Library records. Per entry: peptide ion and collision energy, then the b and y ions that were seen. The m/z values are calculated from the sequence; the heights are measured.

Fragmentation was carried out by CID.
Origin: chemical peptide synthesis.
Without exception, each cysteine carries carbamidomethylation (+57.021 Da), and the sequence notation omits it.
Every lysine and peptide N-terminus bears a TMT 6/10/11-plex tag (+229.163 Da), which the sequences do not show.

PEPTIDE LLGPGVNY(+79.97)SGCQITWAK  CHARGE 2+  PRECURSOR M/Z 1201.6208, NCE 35
343.254,190 (b(1))
376.276,539 (y(1))
447.313,450 (y(2))
456.338,679 (b(2))
513.360,739 (b(3))
596.821,60 (y(8)²⁺)
610.413,120 (b(4))
633.392,559 (y(3))
640.337,50 (y(9)²⁺)
667.434,480 (b(5))
734.440,999 (y(4))
761.852,80 (y(10)²⁺)
766.502,659 (b(6))
847.524,270 (y(5))
868.407,220 (y(12)²⁺)
880.545,330 (b(7))
896.918,100 (y(13)²⁺)
945.445,390 (y(14)²⁺)
973.955,420 (y(15)²⁺)
975.582,350 (y(6))
1030.497,599 (y(16)²⁺)
1123.575,809 (b(8))
1135.613,599 (y(7))
1192.635,509 (y(8))
1210.607,110 (b(9))
1267.629,240 (b(10))
1279.667,579 (y(9))
1427.659,160 (b(11))
1522.696,280 (y(10))
1555.718,270 (b(12))
1636.739,539 (y(11))
1668.802,589 (b(13))
1735.808,170 (y(12))
1769.849,80 (b(14))
1792.829,400 (y(13))
1889.882,579 (y(14))
1946.903,699 (y(15))
1955.929,90 (b(15))

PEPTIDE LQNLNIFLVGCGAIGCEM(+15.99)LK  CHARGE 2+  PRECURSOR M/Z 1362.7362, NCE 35
471.313,59 (b(2))
585.356,147 (b(3))
636.395,59 (y(3))
698.440,176 (b(4))
812.483,558 (b(5))
925.468,617 (y(5))
982.490,353 (y(6))
1072.635,588 (b(7))
1095.574,59 (y(7))
1127.583,29 (y(18)²⁺)
1185.719,705 (b(8))
1223.633,147 (y(9))
1284.788,999 (b(9))
1341.809,118 (b(10))
1383.663,59 (y(10))
1440.685,793 (y(11))
1501.840,118 (b(11))
1539.753,235 (y(12))
1629.898,147 (b(13))
1652.837,59 (y(13))
1742.982,235 (b(14))
1799.906,264 (y(14))
1912.990,59 (y(15))

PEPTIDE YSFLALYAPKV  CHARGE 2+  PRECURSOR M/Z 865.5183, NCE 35
393.234,100 (b(1))
475.344,50 (y(2))
480.266,120 (b(2))
572.397,999 (y(3))
627.334,240 (b(3))
643.434,480 (y(4))
740.418,340 (b(4))
806.497,380 (y(5))
811.455,500 (b(5))
919.581,190 (y(6))
924.539,430 (b(6))
990.619,210 (y(7))
1087.603,220 (b(7))
1103.703,70 (y(8))
1158.640,240 (b(8))
1250.771,30 (y(9))
1337.803,30 (y(10))

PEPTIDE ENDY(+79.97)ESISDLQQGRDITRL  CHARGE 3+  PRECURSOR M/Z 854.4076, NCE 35
288.203,20 (y(2))
359.213,80 (b(1))
387.235,10 (y(6)²⁺)
389.251,100 (y(3))
473.256,60 (b(2))
479.775,30 (y(8)²⁺)
502.335,300 (y(4))
543.804,350 (y(9)²⁺)
588.283,400 (b(3))
600.346,999 (y(10)²⁺)
617.362,70 (y(5))
657.860,90 (y(11)²⁺)
701.376,260 (y(12)²⁺)
757.918,50 (y(13)²⁺)
773.463,70 (y(6))
801.434,360 (y(14)²⁺)
830.484,60 (y(7))
831.312,110 (b(4))
960.355,170 (b(5))
972.931,80 (b(14)²⁺)
987.470,460 (y(16)²⁺)
1030.444,360 (b(15)²⁺)
1044.984,100 (y(17)²⁺)
1047.387,90 (b(6))
1086.601,60 (y(9))
1102.005,160 (y(18)²⁺)
1137.510,30 (b(17)²⁺)
1160.471,80 (b(7))
1199.686,30 (y(10))
1247.503,20 (b(8))
1362.530,380 (b(9))
1475.614,30 (b(10))
1603.673,10 (b(11))

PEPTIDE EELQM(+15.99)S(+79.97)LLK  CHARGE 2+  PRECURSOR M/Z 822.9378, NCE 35
359.213,110 (b(1))
376.276,999 (y(1))
488.255,320 (b(2))
489.360,809 (y(2))
579.314,10 (y(7)²⁺)
601.339,310 (b(3))
602.444,649 (y(3))
643.835,50 (y(8)²⁺)
729.398,699 (b(4))
769.442,270 (y(4))
876.433,440 (b(5))
916.478,120 (y(5))
1043.432,20 (b(6))
1044.536,60 (y(6))
1156.516,120 (b(7))
1157.620,160 (y(7))
1269.600,430 (b(8))
1286.663,50 (y(8))

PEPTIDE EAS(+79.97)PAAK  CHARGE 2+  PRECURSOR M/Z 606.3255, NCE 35
359.213,30 (b(1))
376.276,629 (y(1))
427.223,10 (y(6)²⁺)
430.250,809 (b(2))
447.313,999 (y(2))
597.248,969 (b(3))
765.338,270 (b(5))
782.401,430 (y(5))
836.375,220 (b(6))
853.438,110 (y(6))

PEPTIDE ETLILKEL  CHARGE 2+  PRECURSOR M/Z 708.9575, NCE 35
359.213,250 (b(1))
460.260,220 (b(2))
479.331,10 (y(6)²⁺)
529.855,80 (y(7)²⁺)
573.345,420 (b(3))
578.889,969 (b(6)²⁺)
618.402,370 (y(3))
643.410,999 (b(7)²⁺)
686.429,769 (b(4))
731.486,509 (y(4))
799.513,290 (b(5))
844.570,350 (y(5))
957.655,220 (y(6))
1058.702,430 (y(7))

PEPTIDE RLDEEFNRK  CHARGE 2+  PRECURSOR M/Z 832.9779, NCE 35
376.276,350 (y(1))
386.271,80 (b(1))
499.355,30 (b(2))
526.290,30 (y(6)²⁺)
532.377,40 (y(2))
614.382,999 (b(3))
640.346,10 (y(8)²⁺)
645.344,160 (b(8)²⁺)
646.420,60 (y(3))
743.425,180 (b(4))
793.488,340 (y(4))
872.468,140 (b(5))
922.531,260 (y(5))
1019.536,20 (b(6))
1051.573,859 (y(6))
1133.579,50 (b(7))
1166.600,70 (y(7))
1279.684,120 (y(8))
1289.680,190 (b(8))

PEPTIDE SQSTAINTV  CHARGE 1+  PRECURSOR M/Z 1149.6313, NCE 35
445.261,80 (b(2))
532.293,120 (b(3))
633.341,290 (b(4))
704.378,849 (b(5))
705.378,30 (y(7))
817.462,999 (b(6))
833.436,10 (y(8))
931.505,659 (b(7))
1032.552,460 (b(8))

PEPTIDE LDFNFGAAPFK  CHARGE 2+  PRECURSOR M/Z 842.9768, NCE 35
343.254,220 (b(1))
376.276,626 (y(1))
458.281,604 (b(2))
483.784,11 (y(7)²⁺)
523.344,55 (y(2))
605.350,110 (b(3))
614.340,22 (y(9)²⁺)
620.397,999 (y(3))
671.853,44 (y(10)²⁺)
691.434,549 (y(4))
719.393,351 (b(4))
762.471,154 (y(5))
819.493,560 (y(6))
866.461,209 (b(5))
923.482,220 (b(6))
966.561,340 (y(7))
994.520,593 (b(7))
1065.557,648 (b(8))
1080.604,209 (y(8))
1162.609,22 (b(9))
1227.672,384 (y(9))
1309.678,220 (b(10))
1342.699,176 (y(10))

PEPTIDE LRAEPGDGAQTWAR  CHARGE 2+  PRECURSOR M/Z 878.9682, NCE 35
343.254,20 (b(1))
484.772,30 (b(7)²⁺)
499.355,40 (b(2))
570.393,60 (b(3))
612.830,10 (b(10)²⁺)
663.354,30 (b(11)²⁺)
699.435,290 (b(4))
707.845,20 (y(13)²⁺)
732.379,10 (y(6))
756.394,20 (b(12)²⁺)
789.400,999 (y(7))
791.912,90 (b(13)²⁺)
796.488,20 (b(5))
853.509,40 (b(6))
904.427,10 (y(8))
968.536,799 (b(7))
1058.501,310 (y(10))
1187.544,20 (y(11))
1224.653,20 (b(10))
1258.581,40 (y(12))
1325.701,10 (b(11))
1582.818,80 (b(13))

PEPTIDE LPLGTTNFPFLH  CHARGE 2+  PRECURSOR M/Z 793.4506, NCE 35
269.161,110 (y(2))
343.254,480 (b(1))
416.229,50 (y(3))
440.307,30 (b(2))
488.748,10 (y(8)²⁺)
513.282,539 (y(4))
517.259,40 (y(9)²⁺)
553.391,150 (b(3))
573.801,90 (y(10)²⁺)
610.413,80 (b(4))
622.327,40 (y(11)²⁺)
660.350,160 (y(5))
711.460,150 (b(5))
774.393,70 (y(6))
812.508,90 (b(6))
875.441,40 (y(7))
926.551,350 (b(7))
976.489,30 (y(8))
1033.510,70 (y(9))
1073.619,999 (b(8))
1170.672,20 (b(9))
1243.647,619 (y(11))
1317.740,260 (b(10))
1430.824,609 (b(11))

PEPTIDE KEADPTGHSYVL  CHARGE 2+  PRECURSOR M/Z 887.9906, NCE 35
579.332,30 (b(7)²⁺)
587.428,50 (b(1))
618.325,20 (y(5))
647.861,250 (b(8)²⁺)
675.346,20 (y(6))
691.377,180 (b(9)²⁺)
716.471,50 (b(2))
772.909,330 (b(10)²⁺)
787.508,60 (b(3))
822.443,749 (b(11)²⁺)
873.446,390 (y(8))
902.535,999 (b(4))
988.473,20 (y(9))
1059.510,20 (y(10))
1100.635,40 (b(6))
1157.657,50 (b(7))
1188.553,10 (y(11))
1294.716,10 (b(8))

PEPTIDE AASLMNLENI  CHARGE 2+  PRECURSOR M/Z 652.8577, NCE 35
246.145,337 (y(2))
301.207,26 (b(1))
372.244,91 (b(2))
375.187,143 (y(3))
459.276,78 (b(3))
488.271,104 (y(4))
572.361,363 (b(4))
602.314,182 (y(5))
703.401,623 (b(5))
733.355,65 (y(6))
817.444,687 (b(6))
846.439,26 (y(7))
930.528,727 (b(7))
933.471,26 (y(8))
1059.571,999 (b(8))
1173.614,65 (b(9))